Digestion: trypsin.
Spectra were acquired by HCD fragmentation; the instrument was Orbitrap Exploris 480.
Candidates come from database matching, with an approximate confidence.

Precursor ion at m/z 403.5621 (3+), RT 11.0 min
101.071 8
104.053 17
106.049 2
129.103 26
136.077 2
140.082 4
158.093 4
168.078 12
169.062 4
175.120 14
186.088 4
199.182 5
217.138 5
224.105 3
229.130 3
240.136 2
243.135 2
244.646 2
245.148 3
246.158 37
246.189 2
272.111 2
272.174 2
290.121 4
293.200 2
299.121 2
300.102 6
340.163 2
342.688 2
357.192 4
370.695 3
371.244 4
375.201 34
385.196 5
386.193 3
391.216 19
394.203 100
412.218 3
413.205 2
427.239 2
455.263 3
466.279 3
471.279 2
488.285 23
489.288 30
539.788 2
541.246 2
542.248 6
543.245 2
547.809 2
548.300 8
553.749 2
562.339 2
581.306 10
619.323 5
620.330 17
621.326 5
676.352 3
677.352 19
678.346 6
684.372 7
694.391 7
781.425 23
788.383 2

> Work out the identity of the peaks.
175.12 y1, 272.17 y2, 371.24 y3, 684.37 y6, 342.69 y6++, 781.43 y7, 391.22 y7++, 455.26 y8++, 548.30 y10++, 158.09 y1-NH3, 539.79 y10-NH3++

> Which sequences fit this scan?
* IGEKPPTDVPR | secure
Likely also present: QGMLEAR (2+), giving 186.09 b2, 246.16 y2, 375.20 y3, 488.29 y4, 619.32 y5, 676.35 y6